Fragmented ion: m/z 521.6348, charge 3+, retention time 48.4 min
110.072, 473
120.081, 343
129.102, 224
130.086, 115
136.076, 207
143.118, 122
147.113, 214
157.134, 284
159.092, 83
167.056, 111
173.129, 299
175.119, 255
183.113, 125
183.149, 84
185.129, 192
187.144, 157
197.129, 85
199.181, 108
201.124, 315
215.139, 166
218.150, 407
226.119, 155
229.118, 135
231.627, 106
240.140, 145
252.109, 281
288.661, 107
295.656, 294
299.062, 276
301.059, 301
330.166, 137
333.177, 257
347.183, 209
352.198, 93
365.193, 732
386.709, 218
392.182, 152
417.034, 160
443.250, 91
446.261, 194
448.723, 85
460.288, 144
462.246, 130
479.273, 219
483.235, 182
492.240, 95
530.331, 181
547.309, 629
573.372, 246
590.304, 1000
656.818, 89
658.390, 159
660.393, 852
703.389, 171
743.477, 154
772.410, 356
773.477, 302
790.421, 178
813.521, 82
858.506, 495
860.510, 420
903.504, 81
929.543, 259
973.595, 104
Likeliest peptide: HNLPQLSILTLDAK
Assignment confidence: 0.99
Share of listed intensity explained: 62% | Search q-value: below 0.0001 | Protein match: Valine--tRNA ligase (valS, Q0K841) | Neutral mass: 1561.883 Da | Residues the ladder does not order: H1-N2
Fragment annotation:
110.072, 473 [imm(H)]
120.081, 343 [unknown]
129.102, 224 [y1-H2O]
130.086, 115 [y1-NH3]
136.076, 207 [unknown]
143.118, 122 [unknown]
147.113, 214 [y1]
157.134, 284 [unknown]
159.092, 83 [unknown]
167.056, 111 [unknown]
173.129, 299 [unknown]
175.119, 255 [unknown]
183.113, 125 [unknown]
183.149, 84 [unknown]
185.129, 192 [unknown]
187.144, 157 [internal-LT-CO]
197.129, 85 [internal-LT-H2O]
199.181, 108 [unknown]
201.124, 315 [y2-NH3]
215.139, 166 [internal-LT]
218.150, 407 [y2]
226.119, 155 [internal-PQ]
229.118, 135 [internal-LD]
231.627, 106 [b4++]
240.140, 145 [unknown]
252.109, 281 [b2]
288.661, 107 [unknown]
295.656, 294 [b5++]
299.062, 276 [unknown]
301.059, 301 [unknown]
330.166, 137 [internal-TLD]
333.177, 257 [y3]
347.183, 209 [b3-H2O]
352.198, 93 [b6++]
365.193, 732 [b3]
386.709, 218 [b7-H2O++]
392.182, 152 [unknown]
417.034, 160 [unknown]
443.250, 91 [b8-H2O++]
446.261, 194 [y4]
448.723, 85 [unknown]
460.288, 144 [unknown]
462.246, 130 [b4]
479.273, 219 [unknown]
483.235, 182 [unknown]
492.240, 95 [unknown]
530.331, 181 [unknown]
547.309, 629 [y5]
573.372, 246 [unknown]
590.304, 1000 [b5]
656.818, 89 [unknown]
658.390, 159 [unknown]
660.393, 852 [y6]
703.389, 171 [b6]
743.477, 154 [unknown]
772.410, 356 [b7-H2O]
773.477, 302 [y7]
790.421, 178 [b7]
813.521, 82 [unknown]
858.506, 495 [unknown]
860.510, 420 [y8]
903.504, 81 [b8]
929.543, 259 [unknown]
973.595, 104 [y9]

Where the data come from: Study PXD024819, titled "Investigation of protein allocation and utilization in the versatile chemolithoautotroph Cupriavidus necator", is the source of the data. The sample was taken from Cupriavidus necator H16. Recorded for this sample: strain: H16 (DSM 428); genome: GCA_000009285.2; material: whole cells; setting: chemostat steady state; medium: minimal medium, ammonium limitation (fructose carbon source); dilution rate: 0.20 per hour. Enzyme used for proteolysis: trypsin. The mass spectrometer used was Q Exactive HF, with HCD as the fragmentation method.